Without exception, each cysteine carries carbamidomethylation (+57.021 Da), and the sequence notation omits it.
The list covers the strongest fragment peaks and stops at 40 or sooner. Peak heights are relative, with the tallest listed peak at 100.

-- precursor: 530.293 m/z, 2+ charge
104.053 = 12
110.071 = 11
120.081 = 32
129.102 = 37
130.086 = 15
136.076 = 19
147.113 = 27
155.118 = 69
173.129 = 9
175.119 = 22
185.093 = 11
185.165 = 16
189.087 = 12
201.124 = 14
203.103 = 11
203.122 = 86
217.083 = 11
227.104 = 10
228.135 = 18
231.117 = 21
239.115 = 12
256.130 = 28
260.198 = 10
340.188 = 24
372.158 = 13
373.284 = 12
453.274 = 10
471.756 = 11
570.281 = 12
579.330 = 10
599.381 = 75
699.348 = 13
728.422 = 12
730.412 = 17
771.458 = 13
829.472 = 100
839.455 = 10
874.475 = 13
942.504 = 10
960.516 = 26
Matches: {"VMTEPELLK": "confident"}
Mods: none
Theoretical neutral mass: 1058.5682 Da
Share of listed intensity explained: 56%
Observed mass: 1058.571 Da
Assigned peaks: 104.053 [immonium M]; 129.102 [y1-H2O]; 130.086 [y1-NH3]; 147.113 [y1]; 203.122 [a2]; 227.104 [internal EP]; 231.117 [b2]; 260.198 [y2]; 340.188 [internal PEL]; 373.284 [y3]; 453.274 [internal PELL]; 471.756 [y8-H2O++]; 599.381 [y5]; 728.422 [y6]; 829.472 [y7]; 942.504 [y8-H2O]; 960.516 [y8]

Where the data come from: Cleaved with trypsin. The measurements were made on Orbitrap Fusion Lumos.